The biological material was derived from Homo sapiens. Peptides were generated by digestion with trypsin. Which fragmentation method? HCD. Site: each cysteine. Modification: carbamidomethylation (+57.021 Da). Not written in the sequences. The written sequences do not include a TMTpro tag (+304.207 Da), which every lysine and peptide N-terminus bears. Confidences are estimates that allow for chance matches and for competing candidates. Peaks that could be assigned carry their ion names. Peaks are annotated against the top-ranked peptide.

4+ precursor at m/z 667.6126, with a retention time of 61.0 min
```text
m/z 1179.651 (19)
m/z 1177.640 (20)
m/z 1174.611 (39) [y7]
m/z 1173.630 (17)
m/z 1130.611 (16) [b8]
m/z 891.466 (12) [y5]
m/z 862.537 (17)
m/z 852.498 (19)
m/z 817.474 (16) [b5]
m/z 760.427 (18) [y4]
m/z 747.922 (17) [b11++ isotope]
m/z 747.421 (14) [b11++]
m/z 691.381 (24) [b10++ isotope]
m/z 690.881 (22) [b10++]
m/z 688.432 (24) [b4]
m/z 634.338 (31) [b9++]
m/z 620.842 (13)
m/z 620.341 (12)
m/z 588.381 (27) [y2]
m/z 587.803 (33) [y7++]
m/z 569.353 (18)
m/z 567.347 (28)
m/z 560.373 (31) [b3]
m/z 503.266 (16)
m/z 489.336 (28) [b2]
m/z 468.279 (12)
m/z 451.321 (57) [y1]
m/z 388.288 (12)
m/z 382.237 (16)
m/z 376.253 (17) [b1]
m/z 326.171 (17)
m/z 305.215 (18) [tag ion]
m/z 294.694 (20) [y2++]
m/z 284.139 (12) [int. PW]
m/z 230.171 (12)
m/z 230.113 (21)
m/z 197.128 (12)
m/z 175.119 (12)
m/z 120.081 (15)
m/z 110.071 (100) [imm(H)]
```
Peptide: ALAQEQGQHLIPWMGDHK
Posterior probability: 0.99
Could also be: none
Mass error: -1.3 ppm
Backbone bonds with an ion: 13 of 17
Source protein: Splicing factor, suppressor of white-apricot homolog (SFSWAP, Q12872)
Protein positions: 51-68
Precursor neutral mass: 2666.421 Da
Order not shown by the fragments: Q6-Q8, P12-W13, G15-D16